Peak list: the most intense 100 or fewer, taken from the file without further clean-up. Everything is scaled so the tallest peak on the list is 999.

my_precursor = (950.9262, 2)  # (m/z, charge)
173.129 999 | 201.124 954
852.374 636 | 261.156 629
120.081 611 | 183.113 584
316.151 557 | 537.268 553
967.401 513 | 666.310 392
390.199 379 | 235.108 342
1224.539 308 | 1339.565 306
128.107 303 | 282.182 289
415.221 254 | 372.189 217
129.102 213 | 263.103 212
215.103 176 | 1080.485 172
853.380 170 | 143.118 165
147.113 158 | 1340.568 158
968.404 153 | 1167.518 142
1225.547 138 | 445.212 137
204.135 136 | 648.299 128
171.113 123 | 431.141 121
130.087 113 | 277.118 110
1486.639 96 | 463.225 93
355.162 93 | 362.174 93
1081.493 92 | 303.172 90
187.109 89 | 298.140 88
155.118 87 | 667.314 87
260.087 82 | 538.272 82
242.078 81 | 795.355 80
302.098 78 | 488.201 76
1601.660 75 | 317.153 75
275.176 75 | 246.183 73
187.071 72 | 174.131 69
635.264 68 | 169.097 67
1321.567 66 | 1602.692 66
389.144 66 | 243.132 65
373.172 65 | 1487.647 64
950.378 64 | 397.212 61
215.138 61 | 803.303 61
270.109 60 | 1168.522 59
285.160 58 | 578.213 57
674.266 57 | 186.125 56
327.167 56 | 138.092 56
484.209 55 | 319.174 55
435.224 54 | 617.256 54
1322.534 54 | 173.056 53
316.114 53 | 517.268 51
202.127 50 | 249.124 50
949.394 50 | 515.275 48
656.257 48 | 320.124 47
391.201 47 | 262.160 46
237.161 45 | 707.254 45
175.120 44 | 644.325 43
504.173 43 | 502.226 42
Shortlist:
1) VTVDFN(deam)GSIDGEEFEGGK, 0.99
Molecular formula: C82H121N19O33
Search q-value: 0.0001
Protein: Trigger factor (tig, B4EU52)
Location: 164-181
Taxon: Proteus mirabilis
Observed mass: 1899.838 Da
Order not shown by the fragments: V1-T2
Interpreted peaks: 173.129 [a2], 201.124 [b2], 852.374 [y8], 261.156 [y3], 120.081 [immonium F], 183.113 [b2-H2O], 316.151 [TVD internal], 537.268 [y5], 967.401 [y9], 666.310 [y6], 390.199 [y4], 235.108 [DF-CO internal], 1224.539 [y12], 1339.565 [y13], 282.182 [b3-H2O], 415.221 [b4], 372.189 [y4-H2O], 129.102 [y1-H2O], 263.103 [DF internal], 215.103 [VD internal], 1080.485 [y10], 853.380 [y8 isotope], 147.113 [y1], 1340.568 [y13 isotope], 968.404 [y9 isotope], 1167.518 [y11], 1225.547 [y12 isotope], 204.135 [y2], 648.299 [y6-H2O], 431.141 [DGEE internal], 130.087 [y1-NH3], 277.118 [EF internal], 1486.639 [y14], 362.174 [VDF internal], 1081.493 [y10 isotope], 187.109 [y2-NH3], 298.140 [TVD-H2O internal], 667.314 [y6 isotope], 260.087 [N(deam)GS internal], 538.272 [y5 isotope], 242.078 [N(deam)GS-H2O internal], 795.355 [y7], 302.098 [DGE internal], 1601.660 [y15], 317.153 [TVD internal isotope], 187.071 [GE internal], 174.131 [a2 isotope], 1321.567 [y13-H2O], 373.172 [y4-NH3], 1487.647 [y14 isotope], 397.212 [b4-H2O], 1168.522 [y11 isotope], 186.125 [y2-H2O], 484.209 [y9^2+], 1322.534 [y13-NH3], 173.056 [N(deam)G internal], 316.114 [GEE internal], 202.127 [b2 isotope], 249.124 [EF-CO internal], 320.124 [FN(deam)G internal], 391.201 [y4 isotope], 262.160 [y3 isotope]

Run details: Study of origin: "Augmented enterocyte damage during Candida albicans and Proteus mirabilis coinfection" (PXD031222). Organisms in this study: Candida albicans and Proteus mirabilis HI4320. The sample: strain: HI4320; medium: KBM cell culture medium; treatment: none (unconditioned medium); time: 5 h. Protein digestion was performed with trypsin. Recorded on Q Exactive HF.